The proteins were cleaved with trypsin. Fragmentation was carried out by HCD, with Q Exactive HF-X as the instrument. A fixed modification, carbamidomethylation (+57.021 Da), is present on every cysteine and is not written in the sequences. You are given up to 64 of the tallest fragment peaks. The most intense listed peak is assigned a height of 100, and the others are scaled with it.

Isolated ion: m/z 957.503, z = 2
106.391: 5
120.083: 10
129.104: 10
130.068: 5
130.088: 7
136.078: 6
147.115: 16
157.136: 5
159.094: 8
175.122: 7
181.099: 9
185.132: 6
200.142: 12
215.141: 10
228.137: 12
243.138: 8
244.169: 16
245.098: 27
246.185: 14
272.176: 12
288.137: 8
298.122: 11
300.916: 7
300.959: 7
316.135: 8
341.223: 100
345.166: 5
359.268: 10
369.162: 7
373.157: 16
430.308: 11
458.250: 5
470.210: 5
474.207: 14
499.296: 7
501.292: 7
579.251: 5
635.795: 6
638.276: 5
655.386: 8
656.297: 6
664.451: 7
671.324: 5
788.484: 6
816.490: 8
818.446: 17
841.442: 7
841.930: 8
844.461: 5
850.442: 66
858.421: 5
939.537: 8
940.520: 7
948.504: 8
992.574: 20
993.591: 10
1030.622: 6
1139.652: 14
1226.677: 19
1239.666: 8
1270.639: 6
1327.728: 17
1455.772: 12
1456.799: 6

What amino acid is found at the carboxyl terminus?
Lysine, written K.

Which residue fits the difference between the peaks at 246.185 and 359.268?
The gap equals 113.083 and corresponds to leucine or isoleucine (L/I), which has a residue mass of 113.084.

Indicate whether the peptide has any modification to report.
Yes: oxidation on M4.

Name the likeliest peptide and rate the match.
LTPM(ox)QTSFGFNMLAIVK (high)

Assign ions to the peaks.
[(147.115, "y1"), (246.185, "y2"), (359.268, "y3"), (430.308, "y4"), (788.484, "y7"), (992.574, "y9"), (1139.652, "y10"), (1226.677, "y11"), (1327.728, "y12"), (850.442, "y15++"), (215.141, "b2"), (129.104, "y1-H2O"), (130.088, "y1-NH3"), (818.446, "y15-CH4SO++"), (841.442, "y15-H2O++"), (841.930, "y15-NH3++"), (948.504, "parent-H2O++"), (373.157, "internal PM(ox)Q"), (474.207, "internal TPM(ox)Q"), (120.083, "Imm-F")]

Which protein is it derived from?
DNA gyrase subunit A (gyrA, A0AAW9K1X2, Carnobacterium maltaromaticum), residues 323 to 339.